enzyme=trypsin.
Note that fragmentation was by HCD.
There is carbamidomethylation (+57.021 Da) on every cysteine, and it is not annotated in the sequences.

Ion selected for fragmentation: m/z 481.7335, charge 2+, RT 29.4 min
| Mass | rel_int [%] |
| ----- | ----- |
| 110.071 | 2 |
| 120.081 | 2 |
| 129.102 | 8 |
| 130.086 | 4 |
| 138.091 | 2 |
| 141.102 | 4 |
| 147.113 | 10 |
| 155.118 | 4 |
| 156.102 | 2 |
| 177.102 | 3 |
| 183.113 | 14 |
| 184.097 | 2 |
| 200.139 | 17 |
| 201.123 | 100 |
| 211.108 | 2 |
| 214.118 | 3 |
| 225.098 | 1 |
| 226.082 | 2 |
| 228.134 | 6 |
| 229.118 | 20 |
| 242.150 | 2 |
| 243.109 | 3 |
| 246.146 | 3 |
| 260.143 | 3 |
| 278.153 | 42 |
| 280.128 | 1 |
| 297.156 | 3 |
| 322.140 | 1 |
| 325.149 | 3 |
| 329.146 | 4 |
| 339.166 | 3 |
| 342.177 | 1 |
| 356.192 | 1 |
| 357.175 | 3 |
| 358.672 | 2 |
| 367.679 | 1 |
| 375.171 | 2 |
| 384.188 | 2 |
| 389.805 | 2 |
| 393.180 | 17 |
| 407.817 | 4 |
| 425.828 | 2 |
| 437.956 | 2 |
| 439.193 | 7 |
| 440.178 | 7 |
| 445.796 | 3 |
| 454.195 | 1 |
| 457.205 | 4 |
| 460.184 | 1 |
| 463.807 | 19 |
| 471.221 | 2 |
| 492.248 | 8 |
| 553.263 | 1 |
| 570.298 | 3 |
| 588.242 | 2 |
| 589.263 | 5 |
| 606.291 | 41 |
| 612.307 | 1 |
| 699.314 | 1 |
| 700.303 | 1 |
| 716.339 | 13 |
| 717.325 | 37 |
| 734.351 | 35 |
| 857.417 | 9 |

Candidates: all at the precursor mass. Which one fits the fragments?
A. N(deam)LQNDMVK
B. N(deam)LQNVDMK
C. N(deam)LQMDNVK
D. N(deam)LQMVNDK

Answer: B

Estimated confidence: almost certain, 99%
Interpreted peaks: 147.11: y1; 278.15: y2; 393.18: y3; 492.25: y4; 606.29: y5; 734.35: y6; 367.68: y6++; 229.12: b2; 357.18: b3; 471.22: b4; 129.10: y1-H2O; 130.09: y1-NH3; 260.14: y2-H2O; 375.17: y3-H2O; 589.26: y5-NH3; 716.34: y6-H2O; 717.33: y6-NH3; 358.67: y6-H2O++; 211.11: b2-H2O; 339.17: b3-H2O; 454.20: b4-NH3; 553.26: b5-NH3; 201.12: a2; 214.12: internal NV; 242.15: internal LQ; 243.11: internal QN; 329.15: internal NVD; 342.18: internal QNV; 356.19: internal LQN; 457.21: internal QNVD; 460.18: internal NVDM